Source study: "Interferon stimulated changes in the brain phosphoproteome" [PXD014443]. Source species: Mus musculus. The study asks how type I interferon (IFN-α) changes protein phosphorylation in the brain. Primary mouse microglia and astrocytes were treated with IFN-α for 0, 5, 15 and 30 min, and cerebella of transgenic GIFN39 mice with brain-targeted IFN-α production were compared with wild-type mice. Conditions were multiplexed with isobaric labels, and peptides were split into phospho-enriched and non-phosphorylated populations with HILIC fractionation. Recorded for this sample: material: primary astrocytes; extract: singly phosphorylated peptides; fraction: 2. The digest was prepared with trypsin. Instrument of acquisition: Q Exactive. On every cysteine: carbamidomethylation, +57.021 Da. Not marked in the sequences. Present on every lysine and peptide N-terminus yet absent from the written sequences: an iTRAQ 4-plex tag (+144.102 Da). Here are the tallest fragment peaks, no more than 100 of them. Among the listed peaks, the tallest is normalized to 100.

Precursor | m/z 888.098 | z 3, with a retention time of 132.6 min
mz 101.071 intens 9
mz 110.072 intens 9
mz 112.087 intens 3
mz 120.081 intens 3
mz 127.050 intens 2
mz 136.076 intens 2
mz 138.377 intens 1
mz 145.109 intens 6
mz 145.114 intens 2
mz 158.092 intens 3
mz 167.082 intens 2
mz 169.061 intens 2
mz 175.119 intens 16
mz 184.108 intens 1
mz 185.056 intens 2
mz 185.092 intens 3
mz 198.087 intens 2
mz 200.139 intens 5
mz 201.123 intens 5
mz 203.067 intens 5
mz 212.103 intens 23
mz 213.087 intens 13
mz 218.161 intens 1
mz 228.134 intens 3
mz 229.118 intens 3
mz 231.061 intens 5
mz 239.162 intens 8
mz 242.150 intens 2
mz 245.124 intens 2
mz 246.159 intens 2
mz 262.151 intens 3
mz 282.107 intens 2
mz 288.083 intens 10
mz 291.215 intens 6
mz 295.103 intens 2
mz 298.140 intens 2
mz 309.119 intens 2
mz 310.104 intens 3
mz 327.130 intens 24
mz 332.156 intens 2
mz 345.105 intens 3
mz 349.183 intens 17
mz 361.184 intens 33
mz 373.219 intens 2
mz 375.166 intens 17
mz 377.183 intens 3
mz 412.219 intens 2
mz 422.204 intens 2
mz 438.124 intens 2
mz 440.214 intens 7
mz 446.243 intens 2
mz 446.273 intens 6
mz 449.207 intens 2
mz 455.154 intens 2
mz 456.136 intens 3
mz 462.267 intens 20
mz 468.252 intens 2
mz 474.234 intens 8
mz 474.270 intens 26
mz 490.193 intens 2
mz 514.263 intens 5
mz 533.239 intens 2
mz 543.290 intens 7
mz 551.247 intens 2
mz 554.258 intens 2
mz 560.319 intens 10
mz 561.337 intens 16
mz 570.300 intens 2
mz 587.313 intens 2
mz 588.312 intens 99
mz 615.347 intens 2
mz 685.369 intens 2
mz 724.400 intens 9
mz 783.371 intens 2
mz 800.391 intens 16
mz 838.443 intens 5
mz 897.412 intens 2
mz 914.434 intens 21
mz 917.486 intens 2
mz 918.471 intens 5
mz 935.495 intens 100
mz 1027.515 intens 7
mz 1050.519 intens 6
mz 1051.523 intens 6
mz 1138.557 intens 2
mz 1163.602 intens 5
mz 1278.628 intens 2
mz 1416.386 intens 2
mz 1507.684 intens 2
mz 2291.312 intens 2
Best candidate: TDLNPDNLQGGDDLDPNYVLSSR (firm, 99%)
Formula: C109[13C]3H176N31[15N]O43
Calculated mass: 2661.2640 Da
Share of listed intensity explained: 87%
Backbone bonds with an ion: 19 of 22
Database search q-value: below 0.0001
Source protein: Creatine kinase B-type (Ckb, Q04447)
Position in protein: 108-130
Taxon: Mus musculus
Precursor neutral mass: 2661.272 Da
Order not fixed by the main ion series: Q9-D12
Identified fragments:
m/z 101.071: imm(Q)
m/z 112.087: imm(R-17)
m/z 136.076: imm(Y)
m/z 145.109: intact tag
m/z 158.092: y1-17
m/z 175.119: y1
m/z 184.108: int(NP-28)
m/z 185.092: int(PD-28)
m/z 200.139: int(LN-28)
m/z 201.123: int(LS)
m/z 203.067: int(DD-28)
m/z 212.103: int(NP)
m/z 213.087: int(PD)
m/z 218.161: a1
m/z 228.134: int(LN)
m/z 229.118: int(DL)
m/z 231.061: int(DD)
m/z 242.150: int(LQ)
m/z 245.124: y2-17
m/z 246.159: b1
m/z 262.151: y2
m/z 288.083: int(GDD)
m/z 327.130: int(NPD)
m/z 332.156: y3-17
m/z 345.105: int(GGDD)
m/z 349.183: y3
m/z 361.184: b2
m/z 375.166: int(PNY)
m/z 377.183: int(NYV)
m/z 440.214: int(DLNP)
m/z 446.273: a3
m/z 462.267: y4
m/z 468.252: y8^2+
m/z 474.234: int(PNYV)
m/z 474.270: b3
m/z 490.193: int(DPNY)
m/z 560.319: a4
m/z 561.337: y5
m/z 570.300: b4-18
m/z 588.312: b4
m/z 685.369: b5
m/z 724.400: y6
m/z 783.371: b6-17
m/z 800.391: b6
m/z 838.443: y7
m/z 897.412: b7-17
m/z 914.434: b7
m/z 917.486: y8-18
m/z 918.471: y8-17
m/z 935.495: y8
m/z 1027.515: b8
m/z 1050.519: y9
m/z 1051.523: y9 isotope
m/z 1138.557: b9-17
m/z 1163.602: y10
m/z 1278.628: y11